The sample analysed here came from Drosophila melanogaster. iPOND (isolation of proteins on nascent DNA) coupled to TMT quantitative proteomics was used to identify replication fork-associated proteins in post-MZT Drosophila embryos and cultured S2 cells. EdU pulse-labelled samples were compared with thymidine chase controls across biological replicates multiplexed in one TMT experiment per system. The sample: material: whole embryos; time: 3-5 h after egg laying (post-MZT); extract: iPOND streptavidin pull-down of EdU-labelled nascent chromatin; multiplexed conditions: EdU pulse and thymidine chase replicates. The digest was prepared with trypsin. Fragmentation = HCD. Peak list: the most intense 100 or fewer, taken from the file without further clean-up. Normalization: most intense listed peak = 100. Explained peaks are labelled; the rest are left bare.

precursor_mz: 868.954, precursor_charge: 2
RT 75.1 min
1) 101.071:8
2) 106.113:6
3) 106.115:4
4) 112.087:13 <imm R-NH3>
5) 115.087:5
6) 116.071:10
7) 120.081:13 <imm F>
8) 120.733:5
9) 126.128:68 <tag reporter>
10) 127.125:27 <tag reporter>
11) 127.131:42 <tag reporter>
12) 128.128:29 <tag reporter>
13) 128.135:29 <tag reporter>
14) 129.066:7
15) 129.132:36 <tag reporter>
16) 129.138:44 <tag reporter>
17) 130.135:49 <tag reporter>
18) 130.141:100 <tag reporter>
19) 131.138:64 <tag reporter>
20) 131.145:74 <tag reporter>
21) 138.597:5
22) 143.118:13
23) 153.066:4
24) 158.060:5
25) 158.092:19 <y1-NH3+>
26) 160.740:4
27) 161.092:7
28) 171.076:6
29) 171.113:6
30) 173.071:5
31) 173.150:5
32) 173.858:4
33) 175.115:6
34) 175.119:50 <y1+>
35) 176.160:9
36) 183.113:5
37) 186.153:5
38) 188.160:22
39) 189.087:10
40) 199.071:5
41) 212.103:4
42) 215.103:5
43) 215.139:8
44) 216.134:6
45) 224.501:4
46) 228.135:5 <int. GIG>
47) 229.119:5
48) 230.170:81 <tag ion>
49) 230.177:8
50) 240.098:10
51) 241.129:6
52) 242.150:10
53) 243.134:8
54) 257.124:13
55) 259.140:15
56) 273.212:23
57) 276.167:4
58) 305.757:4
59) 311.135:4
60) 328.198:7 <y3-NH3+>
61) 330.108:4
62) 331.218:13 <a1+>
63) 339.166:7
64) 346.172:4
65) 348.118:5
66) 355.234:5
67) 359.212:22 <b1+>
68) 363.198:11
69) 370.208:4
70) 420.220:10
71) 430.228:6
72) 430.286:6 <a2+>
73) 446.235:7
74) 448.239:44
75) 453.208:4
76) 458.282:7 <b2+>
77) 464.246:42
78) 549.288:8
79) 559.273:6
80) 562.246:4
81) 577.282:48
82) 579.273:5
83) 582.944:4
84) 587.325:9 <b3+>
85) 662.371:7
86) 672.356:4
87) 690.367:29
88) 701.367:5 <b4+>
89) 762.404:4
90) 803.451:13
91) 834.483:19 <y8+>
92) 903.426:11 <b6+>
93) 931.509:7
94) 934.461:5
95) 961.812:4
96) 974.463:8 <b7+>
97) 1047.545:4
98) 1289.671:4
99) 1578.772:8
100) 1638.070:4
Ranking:
#1 (tmt)-EVENSDAFTGIGIR | 0.99
PTMs: a TMT 6/10/11-plex tag on the N-terminus | Formula: C72[13C]4H122N19[15N]O26 | Theoretical neutral mass: 1735.8944 Da | Matched intensity: 57% | Cleavages seen: 7 of 13 | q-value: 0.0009